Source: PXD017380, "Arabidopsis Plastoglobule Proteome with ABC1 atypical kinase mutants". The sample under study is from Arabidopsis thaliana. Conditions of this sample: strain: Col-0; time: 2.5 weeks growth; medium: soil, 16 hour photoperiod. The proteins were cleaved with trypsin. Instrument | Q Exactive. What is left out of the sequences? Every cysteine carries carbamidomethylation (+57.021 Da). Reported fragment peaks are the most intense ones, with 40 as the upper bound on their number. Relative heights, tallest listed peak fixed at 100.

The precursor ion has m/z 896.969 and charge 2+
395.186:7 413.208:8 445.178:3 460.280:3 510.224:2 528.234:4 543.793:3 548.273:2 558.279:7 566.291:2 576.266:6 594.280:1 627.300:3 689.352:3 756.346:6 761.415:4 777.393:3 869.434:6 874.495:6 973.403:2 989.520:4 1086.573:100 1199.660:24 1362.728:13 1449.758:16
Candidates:
1. ETLSYLPDLSDVELAK, 99%
Mods: none; Molecular formula: C80H129N17O29; Share of listed intensity explained: 83%; Bonds covered: 8 of 15; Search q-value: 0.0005; Peptide ends: one end was not made by the enzyme; Order not shown by the fragments: E1-L3, S10-V12, E13-K16
Peak identities:
ion	m/z
b4-H2O	413.208
y4	460.280
int PDLSD	528.234
y10++	543.793
b5-H2O	576.266
b5	594.280
int PDLSDV	627.300
b6-H2O	689.352
y7	761.415
y8	874.495
y9	989.520
y10	1086.573
y11	1199.660
y12	1362.728
y13	1449.758